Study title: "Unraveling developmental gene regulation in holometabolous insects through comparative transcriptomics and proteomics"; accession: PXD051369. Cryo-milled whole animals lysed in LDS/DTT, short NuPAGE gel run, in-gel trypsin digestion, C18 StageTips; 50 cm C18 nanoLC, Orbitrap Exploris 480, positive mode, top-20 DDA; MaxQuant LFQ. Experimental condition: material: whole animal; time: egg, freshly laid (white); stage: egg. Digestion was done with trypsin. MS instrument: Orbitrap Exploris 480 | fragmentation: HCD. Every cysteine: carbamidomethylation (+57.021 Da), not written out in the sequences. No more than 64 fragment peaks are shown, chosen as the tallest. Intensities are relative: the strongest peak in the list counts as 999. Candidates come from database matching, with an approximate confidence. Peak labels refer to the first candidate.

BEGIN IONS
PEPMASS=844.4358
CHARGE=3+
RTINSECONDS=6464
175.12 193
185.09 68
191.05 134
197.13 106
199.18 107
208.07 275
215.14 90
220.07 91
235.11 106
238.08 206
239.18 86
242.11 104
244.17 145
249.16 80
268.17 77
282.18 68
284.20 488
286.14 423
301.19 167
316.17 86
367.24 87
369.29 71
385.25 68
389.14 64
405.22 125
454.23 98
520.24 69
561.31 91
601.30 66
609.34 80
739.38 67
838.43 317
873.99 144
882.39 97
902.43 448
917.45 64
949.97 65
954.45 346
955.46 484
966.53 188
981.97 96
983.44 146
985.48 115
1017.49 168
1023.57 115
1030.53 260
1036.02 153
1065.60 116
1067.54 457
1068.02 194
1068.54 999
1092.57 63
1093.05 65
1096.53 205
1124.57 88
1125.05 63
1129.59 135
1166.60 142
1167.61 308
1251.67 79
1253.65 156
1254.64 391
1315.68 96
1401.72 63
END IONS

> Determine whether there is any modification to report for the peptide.
Yes, record oxidation on M18.

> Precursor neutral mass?
Result 2530.286 Da; calc: (m/z − 1.00728) × 3.

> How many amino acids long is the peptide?
Number of residues: 22.

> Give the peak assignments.
244.17: y2, 268.17: int(LGP), 284.20: b3, 301.19: y3, 561.31: y5, 838.43: precursor-18^3, 902.43: y8, 917.45: y15^2, 949.97: y16-64^2, 966.53: y9-64, 981.97: y16^2, 985.48: y17-64^2, 1017.49: y17^2, 1030.53: y9, 1036.02: y18-64^2, 1065.60: y10-64, 1068.02: y18^2, 1129.59: y10, 1251.67: y11-64, 1315.68: y11

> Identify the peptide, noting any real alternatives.
LGILTAEQFDQWVKPEDM[+15.9949]LGPK
Estimated probability: 0.99

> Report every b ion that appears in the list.
b3.

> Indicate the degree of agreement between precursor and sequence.
Compared with the calculated m/z (844.4332), the error amounts to +3.1 ppm.

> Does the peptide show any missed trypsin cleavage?
No site was missed.

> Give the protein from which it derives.
fumarate hydratase (A0A8R2M2S2), residues 479 to 500 (shared; other genes: 2).